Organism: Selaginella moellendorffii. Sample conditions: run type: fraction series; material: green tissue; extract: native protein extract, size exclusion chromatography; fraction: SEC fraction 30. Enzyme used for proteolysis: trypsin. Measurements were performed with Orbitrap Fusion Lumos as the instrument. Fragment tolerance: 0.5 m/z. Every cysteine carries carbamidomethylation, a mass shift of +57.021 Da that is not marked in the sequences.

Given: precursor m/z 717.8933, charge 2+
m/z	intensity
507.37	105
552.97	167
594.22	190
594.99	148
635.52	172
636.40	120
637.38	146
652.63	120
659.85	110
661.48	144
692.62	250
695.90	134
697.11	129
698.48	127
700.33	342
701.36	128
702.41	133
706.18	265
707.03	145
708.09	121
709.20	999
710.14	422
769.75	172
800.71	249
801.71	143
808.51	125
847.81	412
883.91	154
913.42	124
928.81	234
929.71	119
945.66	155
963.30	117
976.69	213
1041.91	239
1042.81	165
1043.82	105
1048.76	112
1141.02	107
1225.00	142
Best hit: YMVIQGEAGVVIR
ID confidence: 99%
Alternatives: none close
Modifications: none
Elemental formula: C64H107N17O18S
Calculated mass: 1433.7701 Da
Mass error: +1.4 ppm
Protein match: Profilin (SELMODRAFT_148414, D8RML7)
Species: Selaginella moellendorffii
Observed mass: 1433.772 Da
Ion assignments: 709.20: parent-H2O^2; 692.62: b6; 800.71: y8; 1041.91: y10; 928.81: y9; 635.52: b5; 1042.81: y10 iso1; 801.71: y8 iso1; 929.71: y9 iso1; 1048.76: b10; 1141.02: y11; 507.37: b4